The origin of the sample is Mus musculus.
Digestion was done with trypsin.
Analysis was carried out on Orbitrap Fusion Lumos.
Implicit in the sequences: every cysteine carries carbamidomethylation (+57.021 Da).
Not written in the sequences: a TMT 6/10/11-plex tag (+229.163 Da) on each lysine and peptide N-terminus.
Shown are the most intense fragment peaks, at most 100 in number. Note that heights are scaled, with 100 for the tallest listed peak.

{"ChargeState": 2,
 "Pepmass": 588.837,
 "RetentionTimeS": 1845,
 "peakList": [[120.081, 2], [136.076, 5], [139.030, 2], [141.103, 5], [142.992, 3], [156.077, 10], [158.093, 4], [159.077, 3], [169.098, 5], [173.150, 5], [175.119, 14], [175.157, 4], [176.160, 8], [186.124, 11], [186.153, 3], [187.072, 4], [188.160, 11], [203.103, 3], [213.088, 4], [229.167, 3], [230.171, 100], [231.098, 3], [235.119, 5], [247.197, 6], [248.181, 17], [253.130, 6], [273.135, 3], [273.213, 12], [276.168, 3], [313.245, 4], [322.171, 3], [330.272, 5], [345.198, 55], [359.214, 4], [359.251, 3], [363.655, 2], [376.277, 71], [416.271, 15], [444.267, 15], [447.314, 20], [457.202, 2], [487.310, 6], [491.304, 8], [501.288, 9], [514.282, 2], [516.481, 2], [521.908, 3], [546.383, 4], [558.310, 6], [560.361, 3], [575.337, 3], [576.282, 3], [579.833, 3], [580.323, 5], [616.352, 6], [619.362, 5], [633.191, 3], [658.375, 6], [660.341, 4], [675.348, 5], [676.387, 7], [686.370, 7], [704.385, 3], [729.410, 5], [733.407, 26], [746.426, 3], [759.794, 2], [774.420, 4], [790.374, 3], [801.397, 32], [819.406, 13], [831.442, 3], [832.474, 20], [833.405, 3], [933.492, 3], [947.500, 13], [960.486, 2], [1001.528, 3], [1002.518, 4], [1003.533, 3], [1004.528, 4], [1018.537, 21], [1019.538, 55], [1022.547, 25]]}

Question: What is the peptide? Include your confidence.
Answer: DVGGQDK
P(correct): 99%

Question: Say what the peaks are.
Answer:
230.171,cleaved tag
376.277,y1
345.198,b1
801.397,b6
733.407,y5
832.474,y6
416.271,a2
444.267,b2
501.288,b3
491.304,y2
676.387,y4
686.370,b5
658.375,y4-18
558.310,b4
580.323,precursor-17^2+
619.362,y3
579.833,precursor-18^2+
359.251,y1-17

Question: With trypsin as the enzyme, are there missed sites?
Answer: None were missed.